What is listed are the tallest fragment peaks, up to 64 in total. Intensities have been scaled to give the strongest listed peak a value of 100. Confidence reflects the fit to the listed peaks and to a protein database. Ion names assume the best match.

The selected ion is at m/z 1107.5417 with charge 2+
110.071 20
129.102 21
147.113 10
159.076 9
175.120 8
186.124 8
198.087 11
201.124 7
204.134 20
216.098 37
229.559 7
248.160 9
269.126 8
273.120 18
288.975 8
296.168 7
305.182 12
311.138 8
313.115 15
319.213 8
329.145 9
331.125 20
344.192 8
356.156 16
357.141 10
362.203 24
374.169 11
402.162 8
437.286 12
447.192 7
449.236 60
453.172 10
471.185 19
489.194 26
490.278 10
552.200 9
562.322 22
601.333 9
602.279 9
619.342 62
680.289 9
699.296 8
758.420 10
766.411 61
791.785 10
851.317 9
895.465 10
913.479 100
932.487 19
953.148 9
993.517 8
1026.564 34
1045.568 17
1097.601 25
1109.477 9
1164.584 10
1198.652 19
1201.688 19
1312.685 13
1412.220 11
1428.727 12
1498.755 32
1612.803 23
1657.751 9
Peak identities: 147.113 [y1 +K]; 204.134 [y2 +G]; 305.182 [y3 +T]; 362.203 [y4 +G]; 449.236 [y5 +S]; 562.322 [y6 +L]; 619.342 [y7 +G]; 766.411 [y8 +F]; 913.479 [y9 +F]; 1026.564 [y10 +I]; 1097.601 [y11 +A]; 1198.652 [y12 +T]; 1312.685 [y13 +N]; 1498.755 [y15 +GE]; 1612.803 [y16 +N]; 159.076 [b2 +SA]; 273.120 [b3 +N]; 374.169 [b4 +T]; 489.194 [b5 +D]; 602.279 [b6 +L]; 129.102 [y1-H2O]; 186.124 [y2-H2O]; 344.192 [y4-H2O]; 601.333 [y7-H2O]; 895.465 [y9-H2O]; 356.156 [b4-H2O]; 357.141 [b4-NH3]; 471.185 [b5-H2O]; 699.296 [b7-NH3]; 198.087 [int(NT-H2O)]; 201.124 [int(LS)]; 216.098 [int(NT)]; 313.115 [int(NTD-H2O)]; 331.125 [int(NTD)]; 402.162 [int(ANTD)]
Best hit: SANTDLNGENTAIFFGLSGTGK
Estimated probability: 0.99
Molecular formula: C95H148N26O35
Theoretical neutral mass: 2213.0600 Da
Backbone bonds with an ion: 19 of 21
Protein: Phosphoenolpyruvate carboxykinase (ATP) (pckA, A0A2D3L7E1)
Residues: 230-251
Peptide ends: one end was not made by the enzyme

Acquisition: Organism: Prevotella intermedia ATCC 25611 = DSM 20706. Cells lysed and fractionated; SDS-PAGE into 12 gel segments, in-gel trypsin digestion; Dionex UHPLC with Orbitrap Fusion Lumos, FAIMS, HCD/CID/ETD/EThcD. Peptides were produced with trypsin as the protease. The measurements were made on Orbitrap Fusion Lumos.